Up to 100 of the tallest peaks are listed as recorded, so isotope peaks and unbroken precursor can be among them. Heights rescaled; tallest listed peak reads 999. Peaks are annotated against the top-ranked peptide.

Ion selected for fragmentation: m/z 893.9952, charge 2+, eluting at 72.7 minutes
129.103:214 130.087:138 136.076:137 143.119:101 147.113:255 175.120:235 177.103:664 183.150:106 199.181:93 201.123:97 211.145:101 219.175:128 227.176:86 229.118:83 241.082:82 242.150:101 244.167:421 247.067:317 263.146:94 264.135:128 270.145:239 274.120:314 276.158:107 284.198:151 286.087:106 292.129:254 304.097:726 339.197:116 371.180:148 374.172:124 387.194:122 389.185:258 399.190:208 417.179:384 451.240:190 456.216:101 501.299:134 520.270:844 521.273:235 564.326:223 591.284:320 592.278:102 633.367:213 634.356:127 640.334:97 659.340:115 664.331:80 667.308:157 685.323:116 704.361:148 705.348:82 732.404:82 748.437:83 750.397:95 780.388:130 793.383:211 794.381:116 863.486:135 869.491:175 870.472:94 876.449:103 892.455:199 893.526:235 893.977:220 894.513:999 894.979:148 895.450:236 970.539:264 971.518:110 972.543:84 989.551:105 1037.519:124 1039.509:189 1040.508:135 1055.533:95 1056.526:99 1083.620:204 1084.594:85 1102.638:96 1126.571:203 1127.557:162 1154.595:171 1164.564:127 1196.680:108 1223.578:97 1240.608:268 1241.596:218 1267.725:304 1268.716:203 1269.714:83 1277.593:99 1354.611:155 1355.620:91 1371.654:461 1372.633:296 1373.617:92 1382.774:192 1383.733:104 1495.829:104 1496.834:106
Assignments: 147.11 is y1+; 276.16 is y2+; 520.27 is y4+; 633.37 is y5+; 869.49 is y7+; 970.54 is y8+; 1083.62 is y9+; 1382.77 is y12+; 1495.83 is y13+; 748.44 is y13++; 292.13 is b2+; 591.28 is b5+; 704.36 is b6+; 1055.53 is b9+; 1267.73 is b11+; 634.36 is b11++; 129.10 is y1-H2O+; 130.09 is y1-NH3+; 274.12 is b2-H2O+; 177.10 is a1+; 264.14 is a2+; 374.17 is PFE internal; 521.27 is y4+ isotope; 1496.83 is y13+ isotope
Shortlist:
1. [Carbamidomethyl]-FSLDALITHVLPFEK [more likely than not, 75%]
Precursor neutral mass: 1785.976 Da

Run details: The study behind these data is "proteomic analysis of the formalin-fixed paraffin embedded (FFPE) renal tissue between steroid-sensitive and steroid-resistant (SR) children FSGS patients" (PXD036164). Species of origin: Homo sapiens. The sample: material: kidney biopsy, formalin-fixed paraffin-embedded; clinical group: focal segmental glomerulosclerosis (children). Proteolysis was carried out with trypsin. Tandem mass spectra were obtained on Q Exactive HF by means of HCD fragmentation.